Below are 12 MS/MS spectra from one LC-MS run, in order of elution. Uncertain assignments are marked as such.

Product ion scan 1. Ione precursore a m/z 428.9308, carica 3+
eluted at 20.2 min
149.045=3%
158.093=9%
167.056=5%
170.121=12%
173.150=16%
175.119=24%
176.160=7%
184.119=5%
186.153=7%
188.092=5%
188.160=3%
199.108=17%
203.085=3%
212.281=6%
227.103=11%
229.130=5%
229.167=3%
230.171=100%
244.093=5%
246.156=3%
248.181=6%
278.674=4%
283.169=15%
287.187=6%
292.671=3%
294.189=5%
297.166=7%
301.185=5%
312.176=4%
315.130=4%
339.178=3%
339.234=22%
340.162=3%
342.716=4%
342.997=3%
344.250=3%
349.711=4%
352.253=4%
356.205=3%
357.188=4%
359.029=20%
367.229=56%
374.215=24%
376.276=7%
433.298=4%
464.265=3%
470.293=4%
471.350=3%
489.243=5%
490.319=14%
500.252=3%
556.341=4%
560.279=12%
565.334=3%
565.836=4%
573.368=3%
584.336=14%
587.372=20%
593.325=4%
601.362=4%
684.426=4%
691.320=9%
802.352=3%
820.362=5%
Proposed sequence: [+229.1629]-RTNPPGGK[+229.1629]
Posterior probability: 99%
Lower-ranked matches: none
What each peak is:
ion	m/z
intact tag	230.17
y4+	587.37
b3-NH3+	584.34
y3+	490.32
y1+	376.28
b3++	301.19
y4++	294.19
b3+	601.36
y2+	433.30
b2-NH3+	470.29
b4++	349.71
y5++	342.72
y5+	684.43
a3+	573.37
b3-NH3++	292.67
Probable second peptide in the scan: [+229.1629]-HPEMADQAR, 3+, precursor 428.55. Ions: y1+ 175.12, y2+ 246.16, y3+ 374.22, y4+ 489.24, y5+ 560.28, b3+ 593.33, y6+ 691.32, y7+ 820.36

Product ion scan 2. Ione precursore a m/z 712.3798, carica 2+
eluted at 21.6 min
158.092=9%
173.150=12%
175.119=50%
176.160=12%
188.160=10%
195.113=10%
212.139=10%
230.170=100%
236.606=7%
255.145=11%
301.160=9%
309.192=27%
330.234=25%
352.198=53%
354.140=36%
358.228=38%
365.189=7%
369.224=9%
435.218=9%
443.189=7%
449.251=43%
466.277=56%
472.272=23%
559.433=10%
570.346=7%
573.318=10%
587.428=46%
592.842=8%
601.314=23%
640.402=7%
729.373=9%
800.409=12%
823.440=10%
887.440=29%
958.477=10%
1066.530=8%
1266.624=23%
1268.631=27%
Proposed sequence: [+229.1629]-QNEQASAPPPR
Posterior probability: 99%
Lower-ranked matches: none
What each peak is:
ion	m/z
intact tag	230.17
y4+	466.28
y3-NH3+	352.20
y1+	175.12
y4-NH3+	449.25
b1+	358.23
b6+	887.44
a1+	330.23
b2+	472.27
b3+	601.31
b5+	800.41
y2-NH3+	255.15
b7+	958.48
y8+	823.44
internal PP	195.11
a3+	573.32
y3+	369.22
b4+	729.37
y1-NH3+	158.09
y10+	1066.53
internal NEQA	443.19

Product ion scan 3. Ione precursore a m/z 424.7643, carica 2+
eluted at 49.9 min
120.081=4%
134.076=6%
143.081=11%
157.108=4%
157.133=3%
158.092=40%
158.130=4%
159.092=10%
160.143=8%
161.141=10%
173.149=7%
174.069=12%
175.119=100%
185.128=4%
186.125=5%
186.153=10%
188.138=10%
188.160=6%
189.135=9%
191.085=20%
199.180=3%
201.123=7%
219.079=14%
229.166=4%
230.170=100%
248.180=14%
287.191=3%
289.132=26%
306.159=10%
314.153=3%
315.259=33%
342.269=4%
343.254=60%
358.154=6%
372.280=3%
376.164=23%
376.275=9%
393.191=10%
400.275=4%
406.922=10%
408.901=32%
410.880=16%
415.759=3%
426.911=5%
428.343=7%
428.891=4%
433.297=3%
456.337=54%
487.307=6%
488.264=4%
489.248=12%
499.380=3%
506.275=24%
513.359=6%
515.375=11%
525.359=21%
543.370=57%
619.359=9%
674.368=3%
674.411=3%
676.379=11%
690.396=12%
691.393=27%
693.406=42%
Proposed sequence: no reliable match

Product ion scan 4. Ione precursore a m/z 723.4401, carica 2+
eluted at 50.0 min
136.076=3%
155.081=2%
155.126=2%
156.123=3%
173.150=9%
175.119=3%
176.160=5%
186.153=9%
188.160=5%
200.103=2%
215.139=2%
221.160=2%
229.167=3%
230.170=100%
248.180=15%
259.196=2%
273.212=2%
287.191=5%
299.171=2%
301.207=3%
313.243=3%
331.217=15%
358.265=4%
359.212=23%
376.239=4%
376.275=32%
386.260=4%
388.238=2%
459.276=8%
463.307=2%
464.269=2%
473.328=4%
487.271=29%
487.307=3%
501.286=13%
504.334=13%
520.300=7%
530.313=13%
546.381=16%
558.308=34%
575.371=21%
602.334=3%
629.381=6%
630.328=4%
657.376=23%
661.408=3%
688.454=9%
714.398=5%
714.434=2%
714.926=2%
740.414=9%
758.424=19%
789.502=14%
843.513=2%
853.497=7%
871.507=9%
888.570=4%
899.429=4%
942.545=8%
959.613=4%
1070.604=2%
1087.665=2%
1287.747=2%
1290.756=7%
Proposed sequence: [+229.1629]-EQAVTLAQK[+229.1629]
Posterior probability: 99%
Lower-ranked matches: none
What each peak is:
ion	m/z
intact tag	230.17
b3+	558.31
y1+	376.28
b2+	487.27
b1+	359.21
b4+	657.38
y3+	575.37
b5+	758.42
a1+	331.22
y5+	789.50
y2+	504.33
a3+	530.31
b5-H2O+	740.41
y4+	688.45
b6+	871.51
b7+	942.55
a2+	459.28
b6-H2O+	853.50
a4+	629.38
y1-H2O+	358.27
y7+	959.61
y6+	888.57
y2-NH3+	487.31
internal QAV	299.17
parent-H2O++	714.43
b8+	1070.60
internal QA	200.10
a6+	843.51
internal TL	215.14
parent-NH3++	714.93
y8+	1087.67

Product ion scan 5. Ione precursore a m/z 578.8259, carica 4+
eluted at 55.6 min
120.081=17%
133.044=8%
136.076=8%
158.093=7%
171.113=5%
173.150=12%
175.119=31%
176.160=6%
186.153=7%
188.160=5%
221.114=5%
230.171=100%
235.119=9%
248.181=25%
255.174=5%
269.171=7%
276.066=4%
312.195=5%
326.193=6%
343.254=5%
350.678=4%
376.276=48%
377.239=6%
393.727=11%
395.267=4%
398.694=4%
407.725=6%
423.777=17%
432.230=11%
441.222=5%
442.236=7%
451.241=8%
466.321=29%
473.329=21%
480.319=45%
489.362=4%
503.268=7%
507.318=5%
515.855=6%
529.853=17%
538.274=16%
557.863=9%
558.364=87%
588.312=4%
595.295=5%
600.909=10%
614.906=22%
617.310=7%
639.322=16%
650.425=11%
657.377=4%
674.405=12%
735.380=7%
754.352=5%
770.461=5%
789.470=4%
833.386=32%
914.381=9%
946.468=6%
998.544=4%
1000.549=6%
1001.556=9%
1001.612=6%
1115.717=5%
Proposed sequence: [+229.1629]-K[+229.1629]TTGLVGLAVC[+57.0215]DTPHER
Posterior probability: 99%
Lower-ranked matches: none
What each peak is:
ion	m/z
intact tag	230.17
b7++	558.36
b5++	480.32
y1+	175.12
b8++	614.91
b6++	529.85
b4++	423.78
y5+	639.32
y4+	538.27
b9++	650.43
y7+	914.38
imm(C(cam))	133.04
y1-NH3+	158.09
y3++	221.11
b7+	1115.72
y6+	754.35
y3+	441.22
b3++	395.27

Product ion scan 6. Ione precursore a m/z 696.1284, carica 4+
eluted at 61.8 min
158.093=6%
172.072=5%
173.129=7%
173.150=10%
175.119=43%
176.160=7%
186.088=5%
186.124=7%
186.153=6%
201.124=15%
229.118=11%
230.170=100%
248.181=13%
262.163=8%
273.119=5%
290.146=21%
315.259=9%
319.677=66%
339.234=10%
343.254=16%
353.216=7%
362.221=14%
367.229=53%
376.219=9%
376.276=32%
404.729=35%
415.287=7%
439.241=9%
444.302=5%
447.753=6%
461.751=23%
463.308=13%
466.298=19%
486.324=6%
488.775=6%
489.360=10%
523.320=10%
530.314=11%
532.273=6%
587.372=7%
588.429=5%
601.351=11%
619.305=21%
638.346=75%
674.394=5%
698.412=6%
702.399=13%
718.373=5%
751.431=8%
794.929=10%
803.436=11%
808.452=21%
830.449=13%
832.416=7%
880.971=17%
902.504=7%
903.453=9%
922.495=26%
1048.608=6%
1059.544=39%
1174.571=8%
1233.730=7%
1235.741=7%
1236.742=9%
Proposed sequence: [+229.1629]-HVGDLGNVTAGK[+229.1629]DGVANVSIEDR
Posterior probability: 99%
Lower-ranked matches: none
What each peak is:
ion	m/z
intact tag	230.17
b4+	638.35
b4++	319.68
b1+	367.23
y1+	175.12
y10+	1059.54
b6++	404.73
b7+	922.50
b7++	461.75
b6+	808.45
y2+	290.15
y5+	619.31
b2+	466.30
y15++	880.97
internal VT	201.12
y14++	830.45
internal DL	229.12
internal GK[+229.1629]D	530.31
internal AGK[+229.1629]D	601.35
y13++	794.93
b3+	523.32
a1+	339.23
b5++	376.22
y8+	903.45
y11+	1174.57
b3++	262.16
b5+	751.43
internal TAGK[+229.1629]	587.37
internal GK[+229.1629]	415.29
y7+	832.42
internal VT-CO	173.13
internal AGK[+229.1629]	486.32
y4+	532.27
y1-NH3+	158.09
y6+	718.37
y2-NH3+	273.12
internal AN	186.09
internal GN	172.07
Probable second peptide in the scan: [+229.1629]-LTTEEVIK[+229.1629], 2+, precursor 695.93. Ions: y1+ 376.28, b2+ 444.30, y2+ 489.36, y3+ 588.43, b4+ 674.39, b5+ 803.44, b6+ 902.50, y7+ 1048.61

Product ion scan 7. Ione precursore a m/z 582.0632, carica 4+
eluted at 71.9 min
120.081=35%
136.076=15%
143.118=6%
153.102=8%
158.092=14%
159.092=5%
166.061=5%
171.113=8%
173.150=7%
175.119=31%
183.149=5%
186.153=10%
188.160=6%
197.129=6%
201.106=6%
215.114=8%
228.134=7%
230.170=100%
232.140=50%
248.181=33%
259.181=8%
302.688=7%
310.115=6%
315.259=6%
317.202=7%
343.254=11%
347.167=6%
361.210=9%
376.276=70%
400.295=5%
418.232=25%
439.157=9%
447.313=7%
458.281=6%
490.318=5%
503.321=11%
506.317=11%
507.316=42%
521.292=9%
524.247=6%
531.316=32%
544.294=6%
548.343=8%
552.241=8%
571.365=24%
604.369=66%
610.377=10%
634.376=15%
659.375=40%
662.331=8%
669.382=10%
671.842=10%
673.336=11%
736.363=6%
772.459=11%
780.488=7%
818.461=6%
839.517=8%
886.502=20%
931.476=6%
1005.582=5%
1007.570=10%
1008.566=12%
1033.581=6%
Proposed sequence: [+229.1629]-MGLQINFHGDELHPMK[+229.1629]
Posterior probability: 99%
Lower-ranked matches: none
What each peak is:
ion	m/z
intact tag	230.17
y1+	376.28
y3+	604.37
y2+	507.32
b4+	659.38
imm(F)	120.08
b3+	531.32
b2+	418.23
b6+	886.50
b5+	772.46
a3+	503.32
b10++	671.84
internal HGDE	439.16
b1+	361.21
y3++	302.69
internal HGD	310.12
b11++	736.36

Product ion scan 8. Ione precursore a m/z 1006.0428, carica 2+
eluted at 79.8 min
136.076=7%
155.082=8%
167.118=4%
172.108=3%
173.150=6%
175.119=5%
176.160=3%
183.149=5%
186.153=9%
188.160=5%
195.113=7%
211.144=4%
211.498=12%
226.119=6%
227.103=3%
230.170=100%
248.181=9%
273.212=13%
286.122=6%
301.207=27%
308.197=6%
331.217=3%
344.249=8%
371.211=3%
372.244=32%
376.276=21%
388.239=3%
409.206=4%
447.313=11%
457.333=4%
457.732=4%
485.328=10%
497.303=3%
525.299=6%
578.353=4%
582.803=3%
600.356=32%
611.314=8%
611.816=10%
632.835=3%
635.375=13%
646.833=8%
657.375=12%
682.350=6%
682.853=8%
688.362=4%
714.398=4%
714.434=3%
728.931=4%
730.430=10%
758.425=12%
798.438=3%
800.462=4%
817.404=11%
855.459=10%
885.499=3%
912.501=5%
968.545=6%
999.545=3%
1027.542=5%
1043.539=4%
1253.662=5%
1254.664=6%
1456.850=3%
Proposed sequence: [+229.1629]-AALDGTPGMIGYGMAK[+229.1629]
Posterior probability: 99%
Lower-ranked matches: none
What each peak is:
ion	m/z
intact tag	230.17
b4+	600.36
b2+	372.24
b1+	301.21
y1+	376.28
a1+	273.21
y4+	635.38
b6+	758.43
b5+	657.38
y2+	447.31
y6+	855.46
a6+	730.43
b3+	485.33
internal PG	155.08
a2+	344.25
imm(Y)	136.08
y10+ isotope	1254.66
y7+	968.55
internal PGM	286.12
y10+	1253.66
b8+	912.50
b9+	1043.54
a3+	457.33
y3+	578.35
y5+	798.44

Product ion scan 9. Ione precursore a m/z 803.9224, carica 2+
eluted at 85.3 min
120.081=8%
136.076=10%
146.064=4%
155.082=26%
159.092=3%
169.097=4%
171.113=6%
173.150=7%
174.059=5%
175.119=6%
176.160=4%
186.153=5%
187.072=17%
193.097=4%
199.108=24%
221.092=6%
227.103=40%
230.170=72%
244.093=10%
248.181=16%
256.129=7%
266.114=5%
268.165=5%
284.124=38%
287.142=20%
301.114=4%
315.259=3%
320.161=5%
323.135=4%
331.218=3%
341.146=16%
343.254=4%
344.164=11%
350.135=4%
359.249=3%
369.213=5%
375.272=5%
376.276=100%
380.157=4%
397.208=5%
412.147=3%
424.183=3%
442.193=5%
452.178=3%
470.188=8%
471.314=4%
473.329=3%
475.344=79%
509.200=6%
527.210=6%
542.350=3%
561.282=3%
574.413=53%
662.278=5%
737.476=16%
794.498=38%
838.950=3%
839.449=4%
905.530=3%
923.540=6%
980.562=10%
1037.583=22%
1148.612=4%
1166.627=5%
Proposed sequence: [+42.0106]-MLGPEGGEGYVVK[+229.1629]
Posterior probability: 99%
Lower-ranked matches: none
What each peak is:
ion	m/z
y1+	376.28
y2+	475.34
intact tag	230.17
y3+	574.41
internal PE	227.10
y5+	794.50
internal GPE	284.12
internal GP	155.08
internal PE-CO	199.11
y8+	1037.58
b2+	287.14
internal EG	187.07
y4+	737.48
internal GPEG	341.15
b3+	344.16
internal EGG	244.09
y7+	980.56
imm(Y)	136.08
internal PEGGE	470.19
internal PEGGEG	527.21
internal LG	171.11
internal GY	221.09
y6+	923.54
internal LGPE	397.21
internal GPE-H2O	266.11
y9+	1166.63
internal LGP	268.17
b1+	174.06
internal GYV	320.16
a1+	146.06
internal GGEG	301.11
internal EGY	350.14
internal GY-CO	193.10
y9-H2O+	1148.61
y6-H2O+	905.53
y1-NH3+	359.25

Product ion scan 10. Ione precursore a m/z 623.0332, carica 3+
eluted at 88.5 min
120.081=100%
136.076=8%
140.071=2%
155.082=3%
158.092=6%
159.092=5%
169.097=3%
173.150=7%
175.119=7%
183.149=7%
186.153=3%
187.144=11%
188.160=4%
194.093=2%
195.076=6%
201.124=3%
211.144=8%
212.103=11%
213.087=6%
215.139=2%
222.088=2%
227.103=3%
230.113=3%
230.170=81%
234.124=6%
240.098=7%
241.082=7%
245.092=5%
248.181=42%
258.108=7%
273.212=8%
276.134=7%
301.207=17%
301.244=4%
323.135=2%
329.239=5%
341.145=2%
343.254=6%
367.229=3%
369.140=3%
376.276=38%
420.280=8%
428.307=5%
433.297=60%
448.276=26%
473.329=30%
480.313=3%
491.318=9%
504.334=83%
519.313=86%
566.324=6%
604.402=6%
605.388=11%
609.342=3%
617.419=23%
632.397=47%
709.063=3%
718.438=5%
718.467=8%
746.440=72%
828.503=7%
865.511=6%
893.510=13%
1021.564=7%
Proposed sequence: [+229.1629]-AFALNFQQTIAGK[+229.1629]
Posterior probability: 99%
Lower-ranked matches: none
What each peak is:
ion	m/z
imm(F)	120.08
b3+	519.31
y3+	504.33
intact tag	230.17
b5+	746.44
y2+	433.30
b4+	632.40
y1+	376.28
b2+	448.28
y4+	617.42
b1+	301.21
b6+	893.51
internal TI-CO	187.14
internal QT-H2O	212.10
a3+	491.32
y5+	718.47
a1+	273.21
a2+	420.28
internal FQ	276.13
b7+	1021.56
a4+	604.40
a6+	865.51
y9-H2O++	609.34
internal QT	230.11
internal TI	215.14

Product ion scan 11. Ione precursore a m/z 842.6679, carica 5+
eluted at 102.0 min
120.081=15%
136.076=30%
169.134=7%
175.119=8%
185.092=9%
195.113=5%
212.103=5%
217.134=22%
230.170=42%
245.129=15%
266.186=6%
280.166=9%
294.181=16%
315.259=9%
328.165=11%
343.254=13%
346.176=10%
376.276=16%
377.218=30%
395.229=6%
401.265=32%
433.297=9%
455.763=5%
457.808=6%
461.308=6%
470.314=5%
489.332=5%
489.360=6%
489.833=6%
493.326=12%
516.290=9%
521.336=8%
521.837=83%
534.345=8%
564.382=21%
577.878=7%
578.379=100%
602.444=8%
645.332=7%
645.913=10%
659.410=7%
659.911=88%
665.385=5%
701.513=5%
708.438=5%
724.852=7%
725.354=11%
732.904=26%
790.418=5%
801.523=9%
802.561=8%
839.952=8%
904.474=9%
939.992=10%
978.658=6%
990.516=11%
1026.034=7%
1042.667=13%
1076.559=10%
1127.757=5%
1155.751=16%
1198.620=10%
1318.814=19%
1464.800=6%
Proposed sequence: [+229.1629]-K[+229.1629]VDIAGIYPPVTTPFTATAEVDYGK[+229.1629]LEENLNR
Posterior probability: 99%
Lower-ranked matches: none
What each peak is:
ion	m/z
b7++	578.38
b8++	659.91
b6++	521.84
intact tag	230.17
b3++	401.27
imm(Y)	136.08
y10++	732.90
internal PF-CO	217.13
b8+	1318.81
b7+	1155.75
internal PPV	294.18
imm(F)	120.08
internal PF	245.13
b6+	1042.67
b5++	493.33
internal TPF-H2O	328.17
y15++	990.52
y19++	1198.62
y14++	939.99
y17++	1076.56
internal TPF	346.18
y4+	516.29
b3+	801.52
y13++	904.47
y12++	839.95
y1+	175.12
y5+	645.33
y16++	1026.03
internal PPVT	395.23
y10+	1464.80
b4++	457.81
y11++	790.42
internal PP	195.11
a7+	1127.76
b9++	708.44

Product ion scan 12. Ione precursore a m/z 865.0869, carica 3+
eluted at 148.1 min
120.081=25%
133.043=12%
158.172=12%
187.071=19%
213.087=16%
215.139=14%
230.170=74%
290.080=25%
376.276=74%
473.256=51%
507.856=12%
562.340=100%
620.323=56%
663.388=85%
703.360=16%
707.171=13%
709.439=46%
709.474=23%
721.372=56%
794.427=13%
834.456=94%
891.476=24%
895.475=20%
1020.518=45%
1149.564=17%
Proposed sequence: unknown
A peptide near this m/z would explain some peaks: [+229.1629]-NEFTLGEEC[+57.0215]ELETM[+15.9949]TGEK[+229.1629], 3+, precursor 864.41. Ions: y1+ 376.28, b2+ 473.26, y3+ 562.34, b3+ 620.32, y4+ 663.39, b4+ 721.37, b5+ 834.46, b6+ 891.48, b7+ 1020.52, b8+ 1149.56

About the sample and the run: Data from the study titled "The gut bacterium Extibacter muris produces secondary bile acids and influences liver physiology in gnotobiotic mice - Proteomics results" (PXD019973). The material is from Mus musculus. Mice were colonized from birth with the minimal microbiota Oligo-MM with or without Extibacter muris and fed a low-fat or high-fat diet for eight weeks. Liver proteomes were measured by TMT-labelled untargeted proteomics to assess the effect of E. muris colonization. Experimental condition: material: liver. Digestion was done with trypsin. Run on Q Exactive HF.